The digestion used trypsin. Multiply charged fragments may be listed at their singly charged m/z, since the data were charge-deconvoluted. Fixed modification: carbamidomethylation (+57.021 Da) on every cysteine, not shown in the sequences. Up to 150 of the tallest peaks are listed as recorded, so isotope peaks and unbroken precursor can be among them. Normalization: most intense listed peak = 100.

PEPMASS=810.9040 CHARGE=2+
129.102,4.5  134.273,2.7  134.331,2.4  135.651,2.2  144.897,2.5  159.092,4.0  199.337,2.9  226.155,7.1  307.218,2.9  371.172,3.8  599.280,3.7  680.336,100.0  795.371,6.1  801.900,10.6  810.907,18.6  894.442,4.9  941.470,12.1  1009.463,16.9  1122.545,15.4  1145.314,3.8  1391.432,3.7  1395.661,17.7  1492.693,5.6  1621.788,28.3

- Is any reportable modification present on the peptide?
  No.

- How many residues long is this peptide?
  The peptide has 14 residues.

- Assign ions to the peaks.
  680.336 [y6], 795.371 [y7], 894.442 [y8], 1009.463 [y9], 1122.545 [y10], 1395.661 [y12], 1492.693 [y13], 226.155 [b2], 941.470 [b8], 801.900 [p-H2O++], 810.907 [p++], 371.172 [int. PSW], 599.280 [int. PSWLD], 159.092 [imm. W]

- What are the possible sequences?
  {"KPSWLDVDPSTYGR": 0.99}

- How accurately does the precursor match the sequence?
  Theoretical m/z 810.9045; mass error -0.6 ppm.

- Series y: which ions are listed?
  y6, y7, y8, y9, y10, y12 and y13.